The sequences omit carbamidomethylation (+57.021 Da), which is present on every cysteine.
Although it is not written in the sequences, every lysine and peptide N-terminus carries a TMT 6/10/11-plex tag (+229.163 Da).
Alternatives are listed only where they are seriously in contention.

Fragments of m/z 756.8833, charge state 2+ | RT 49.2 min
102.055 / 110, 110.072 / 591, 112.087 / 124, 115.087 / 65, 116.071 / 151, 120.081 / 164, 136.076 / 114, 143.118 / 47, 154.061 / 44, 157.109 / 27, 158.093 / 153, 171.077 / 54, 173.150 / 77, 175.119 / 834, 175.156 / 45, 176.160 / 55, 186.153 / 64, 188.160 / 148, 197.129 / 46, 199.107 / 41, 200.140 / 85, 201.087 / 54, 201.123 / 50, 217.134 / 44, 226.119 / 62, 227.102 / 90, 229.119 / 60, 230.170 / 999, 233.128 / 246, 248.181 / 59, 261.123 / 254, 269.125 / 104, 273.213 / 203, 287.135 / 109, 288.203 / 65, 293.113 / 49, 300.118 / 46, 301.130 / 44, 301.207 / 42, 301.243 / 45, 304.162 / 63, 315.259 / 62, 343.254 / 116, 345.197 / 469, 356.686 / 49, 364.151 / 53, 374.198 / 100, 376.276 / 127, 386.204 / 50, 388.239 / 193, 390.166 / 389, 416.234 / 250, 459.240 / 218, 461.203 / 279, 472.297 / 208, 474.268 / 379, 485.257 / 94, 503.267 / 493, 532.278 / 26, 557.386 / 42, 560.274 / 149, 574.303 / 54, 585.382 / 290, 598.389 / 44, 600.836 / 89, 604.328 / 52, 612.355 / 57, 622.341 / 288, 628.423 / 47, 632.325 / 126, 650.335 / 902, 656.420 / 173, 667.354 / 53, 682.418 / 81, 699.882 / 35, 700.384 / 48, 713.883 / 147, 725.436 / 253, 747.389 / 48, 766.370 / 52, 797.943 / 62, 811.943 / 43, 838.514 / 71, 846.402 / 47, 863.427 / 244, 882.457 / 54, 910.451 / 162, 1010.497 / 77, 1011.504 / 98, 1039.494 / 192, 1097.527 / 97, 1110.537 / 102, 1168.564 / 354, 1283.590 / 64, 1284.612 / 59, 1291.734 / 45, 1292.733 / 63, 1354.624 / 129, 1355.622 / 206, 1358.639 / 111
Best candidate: DASFPYEAVER
How sure: 99%
Modifications: only the fixed ones
Monoisotopic mass: 1511.7459 Da
Precursor mass error: +4.1 ppm
Intensity explained: 57%
Protein's organism: Mus musculus
Precursor neutral mass: 1511.752 Da
Peak annotations: 175.119 = y1 | 304.162 = y2 | 474.268 = y4 | 766.370 = y6 | 863.427 = y7 | 1010.497 = y8 | 1097.527 = y9 | 1168.564 = y10 | 345.197 = b1 | 416.234 = b2 | 503.267 = b3 | 650.335 = b4 | 747.389 = b5 | 910.451 = b6 | 1039.494 = b7 | 1110.537 = b8 | 157.109 = y1-H2O | 158.093 = y1-NH3 | 287.135 = y2-NH3 | 386.204 = y3-NH3 | 846.402 = y7-NH3 | 485.257 = b3-H2O | 632.325 = b4-H2O | 388.239 = a2 | 622.341 = a4 | 882.457 = a6 | 1011.504 = a7 | 364.151 = int YEA | 390.166 = int PYE | 461.203 = int PYEA | 560.274 = int PYEAV | 102.055 = imm E | 112.087 = imm R-NH3 | 120.081 = imm F | 136.076 = imm Y | 230.170 = cleaved tag

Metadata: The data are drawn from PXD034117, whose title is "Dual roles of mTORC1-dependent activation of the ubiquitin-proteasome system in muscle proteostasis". Taxonomy: Mus musculus. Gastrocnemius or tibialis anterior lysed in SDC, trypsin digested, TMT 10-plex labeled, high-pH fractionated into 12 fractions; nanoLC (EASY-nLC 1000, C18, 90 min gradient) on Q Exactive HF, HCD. Sample details: material: skeletal muscle. The proteins had been digested by trypsin. Tandem mass spectra were obtained on Q Exactive HF.